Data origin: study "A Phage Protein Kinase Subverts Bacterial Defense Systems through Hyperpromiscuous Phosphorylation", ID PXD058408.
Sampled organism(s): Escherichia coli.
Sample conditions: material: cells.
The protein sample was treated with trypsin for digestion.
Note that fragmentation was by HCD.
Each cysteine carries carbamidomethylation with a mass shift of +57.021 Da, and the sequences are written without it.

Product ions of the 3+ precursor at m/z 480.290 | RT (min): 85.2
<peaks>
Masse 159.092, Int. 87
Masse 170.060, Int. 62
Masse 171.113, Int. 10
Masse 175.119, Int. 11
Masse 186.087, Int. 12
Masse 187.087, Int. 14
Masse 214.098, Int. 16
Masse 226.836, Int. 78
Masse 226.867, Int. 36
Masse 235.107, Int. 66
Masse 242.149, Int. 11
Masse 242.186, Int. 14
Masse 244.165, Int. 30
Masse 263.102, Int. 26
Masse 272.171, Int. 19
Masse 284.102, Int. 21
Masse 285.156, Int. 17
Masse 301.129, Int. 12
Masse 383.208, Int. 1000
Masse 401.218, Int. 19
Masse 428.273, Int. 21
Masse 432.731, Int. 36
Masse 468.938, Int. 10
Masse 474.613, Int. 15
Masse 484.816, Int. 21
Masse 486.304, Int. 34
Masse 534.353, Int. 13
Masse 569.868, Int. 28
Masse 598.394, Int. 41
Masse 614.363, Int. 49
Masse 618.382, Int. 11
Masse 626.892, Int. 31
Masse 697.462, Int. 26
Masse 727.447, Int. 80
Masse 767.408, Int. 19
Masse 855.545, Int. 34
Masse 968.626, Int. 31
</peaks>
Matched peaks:
m/z 159.092: imm(W)
m/z 175.119: y(1)
m/z 272.171: y(2)
m/z 284.102: b(2)-NH3
m/z 285.156: internal NAV
m/z 301.129: b(2)
m/z 428.273: y(7)++
m/z 474.613: prec-NH3+++
m/z 484.816: y(8)++
m/z 486.304: y(4)
m/z 534.353: y(9)++
m/z 569.868: y(10)++
m/z 614.363: y(5)
m/z 618.382: y(11)-NH3++
m/z 626.892: y(11)++
m/z 727.447: y(6)
m/z 855.545: y(7)
m/z 968.626: y(8)
Best match: WNAVLKLQTLPR
How sure: confident
Chemical formula: C67H111N19O16 | Calculated mass: 1437.8456 Da | Bond coverage: 10 of 11 | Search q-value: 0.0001 | Residues whose order the peaks leave open: T9-L10